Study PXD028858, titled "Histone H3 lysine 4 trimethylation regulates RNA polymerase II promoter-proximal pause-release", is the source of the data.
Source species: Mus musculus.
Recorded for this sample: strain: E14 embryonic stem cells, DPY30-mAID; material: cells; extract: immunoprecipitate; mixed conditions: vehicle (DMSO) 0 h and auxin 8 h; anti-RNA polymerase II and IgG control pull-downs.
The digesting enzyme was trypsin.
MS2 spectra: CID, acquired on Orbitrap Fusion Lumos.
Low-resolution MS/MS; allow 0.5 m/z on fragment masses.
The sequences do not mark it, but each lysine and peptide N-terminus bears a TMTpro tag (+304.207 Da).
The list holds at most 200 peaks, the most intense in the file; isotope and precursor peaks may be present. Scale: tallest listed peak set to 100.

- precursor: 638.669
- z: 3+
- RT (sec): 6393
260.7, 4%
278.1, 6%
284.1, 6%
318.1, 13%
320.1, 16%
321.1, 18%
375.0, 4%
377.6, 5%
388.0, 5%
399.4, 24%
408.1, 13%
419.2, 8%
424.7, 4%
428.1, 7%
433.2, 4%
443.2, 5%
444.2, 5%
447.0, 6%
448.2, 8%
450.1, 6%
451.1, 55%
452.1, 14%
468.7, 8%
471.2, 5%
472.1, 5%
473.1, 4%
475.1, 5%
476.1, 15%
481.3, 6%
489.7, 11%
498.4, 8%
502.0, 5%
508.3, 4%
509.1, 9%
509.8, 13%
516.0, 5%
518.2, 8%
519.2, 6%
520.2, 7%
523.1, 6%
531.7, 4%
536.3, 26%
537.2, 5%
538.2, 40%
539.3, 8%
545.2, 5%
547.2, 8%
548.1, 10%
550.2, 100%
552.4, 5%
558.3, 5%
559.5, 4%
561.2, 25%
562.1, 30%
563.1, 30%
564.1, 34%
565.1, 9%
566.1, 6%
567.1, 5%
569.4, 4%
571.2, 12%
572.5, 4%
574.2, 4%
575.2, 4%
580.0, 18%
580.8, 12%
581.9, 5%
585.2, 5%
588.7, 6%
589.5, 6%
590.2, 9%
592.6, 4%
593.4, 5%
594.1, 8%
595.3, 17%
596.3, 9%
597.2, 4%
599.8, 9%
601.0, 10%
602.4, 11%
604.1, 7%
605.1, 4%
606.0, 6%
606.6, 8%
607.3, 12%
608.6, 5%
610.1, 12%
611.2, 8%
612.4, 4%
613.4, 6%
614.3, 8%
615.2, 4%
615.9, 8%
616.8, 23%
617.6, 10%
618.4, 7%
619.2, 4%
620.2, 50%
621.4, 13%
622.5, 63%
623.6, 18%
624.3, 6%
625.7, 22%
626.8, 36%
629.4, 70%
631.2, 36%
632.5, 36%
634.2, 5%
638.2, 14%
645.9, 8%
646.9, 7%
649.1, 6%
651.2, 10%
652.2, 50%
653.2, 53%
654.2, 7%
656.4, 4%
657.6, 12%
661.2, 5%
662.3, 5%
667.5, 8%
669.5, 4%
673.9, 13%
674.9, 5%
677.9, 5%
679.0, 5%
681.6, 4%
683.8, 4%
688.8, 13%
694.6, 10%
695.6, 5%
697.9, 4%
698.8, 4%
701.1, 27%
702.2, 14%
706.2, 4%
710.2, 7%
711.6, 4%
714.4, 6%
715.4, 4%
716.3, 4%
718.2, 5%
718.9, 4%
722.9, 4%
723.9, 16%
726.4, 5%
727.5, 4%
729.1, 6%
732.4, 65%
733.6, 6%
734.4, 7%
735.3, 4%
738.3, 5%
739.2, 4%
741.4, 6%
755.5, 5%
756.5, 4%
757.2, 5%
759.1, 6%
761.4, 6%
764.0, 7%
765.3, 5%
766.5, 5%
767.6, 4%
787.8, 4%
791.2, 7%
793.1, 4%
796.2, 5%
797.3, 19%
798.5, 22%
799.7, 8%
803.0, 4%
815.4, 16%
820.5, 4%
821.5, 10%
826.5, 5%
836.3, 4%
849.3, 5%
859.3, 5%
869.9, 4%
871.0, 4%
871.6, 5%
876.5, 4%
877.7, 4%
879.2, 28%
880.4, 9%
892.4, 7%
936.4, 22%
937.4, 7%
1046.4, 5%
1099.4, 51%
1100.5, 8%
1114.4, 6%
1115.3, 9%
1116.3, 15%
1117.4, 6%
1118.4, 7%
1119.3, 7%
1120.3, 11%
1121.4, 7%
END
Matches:
- QGYPEGYYNSK, probability 0.99
PTMs: only the fixed ones
Protein: Protein transport protein Sec16A (Sec16a, E9QAT4)
Residues: 1252-1262
Neutral mass: 1912.985 Da
Order not shown by the fragments: Q1-Y3, P4-E5
Assignments:
ion	m/z
y4++	408.1
y1	451.1
y1 M+1	452.1
y5++	489.7
y2	538.2
y2 M+1	539.3
b7++	550.2
y8++	631.2
parent-H2O+++	632.5
y3	652.2
b3	653.2
b3 M+1	654.2
b9++	688.8
b10++	732.4
y4-H2O	797.3
y4	815.4
b5	879.2
b5 M+1	880.4
b6	936.4
b6 M+1	937.4
b7	1099.4
b7 M+1	1100.5